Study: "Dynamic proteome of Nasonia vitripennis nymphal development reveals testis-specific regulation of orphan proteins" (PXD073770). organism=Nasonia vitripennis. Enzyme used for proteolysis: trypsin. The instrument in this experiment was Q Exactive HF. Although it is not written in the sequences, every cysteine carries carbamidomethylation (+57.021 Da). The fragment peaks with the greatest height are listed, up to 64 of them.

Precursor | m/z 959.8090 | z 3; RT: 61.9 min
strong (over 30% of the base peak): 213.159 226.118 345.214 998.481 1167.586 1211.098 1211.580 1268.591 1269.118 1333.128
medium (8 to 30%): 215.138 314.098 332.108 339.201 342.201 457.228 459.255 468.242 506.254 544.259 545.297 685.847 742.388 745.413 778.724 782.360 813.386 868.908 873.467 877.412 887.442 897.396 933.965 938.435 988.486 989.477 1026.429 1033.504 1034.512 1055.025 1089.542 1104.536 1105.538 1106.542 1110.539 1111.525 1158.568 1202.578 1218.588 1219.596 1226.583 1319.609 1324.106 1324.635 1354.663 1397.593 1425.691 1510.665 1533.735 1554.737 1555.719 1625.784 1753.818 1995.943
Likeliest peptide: IVEDSPQIELQAEAQHTTGEIENPTK (prob. 99%)
PTMs: none; Chemical formula: C122H197N33O47; Taxon: Nasonia vitripennis; Residues whose order the peaks leave open: I1-V2, P6-Q7, G19-E22, P24-K26
Interpreted peaks: 213.159 is b2+, 226.118 is internal PQ, 314.098 is internal EDS-H2O, 332.108 is internal EDS, 339.201 is internal PQI, 342.201 is b3+, 345.214 is y3+, 457.228 is b4+, 459.255 is y4+, 468.242 is internal PQIE, 544.259 is b5+, 813.386 is y15++, 868.908 is y16-NH3++, 877.412 is y16++, 887.442 is y8+, 933.965 is y17++, 988.486 is y9+, 989.477 is y18-H2O++, 998.481 is y18++, 1055.025 is y19++, 1089.542 is y10+, 1110.539 is y20-NH3++, 1158.568 is y21-H2O++, 1167.586 is y21++, 1202.578 is y22-NH3++, 1211.098 is y22++, 1226.583 is y11+, 1268.591 is y23++, 1324.106 is y24-H2O++, 1324.635 is y24-NH3++, 1333.128 is y24++, 1354.663 is y12+, 1425.691 is y13+, 1554.737 is y14+, 1625.784 is y15+, 1753.818 is y16+, 1995.943 is y18+
Probable co-eluting peptide: EGTDSSQGKPQLISNINACQTVAEAVR, charge 3, m/z 958.47; its peaks: 745.413 is y7+, 1033.504 is y9+, 1104.536 is y10+, 1218.588 is y11+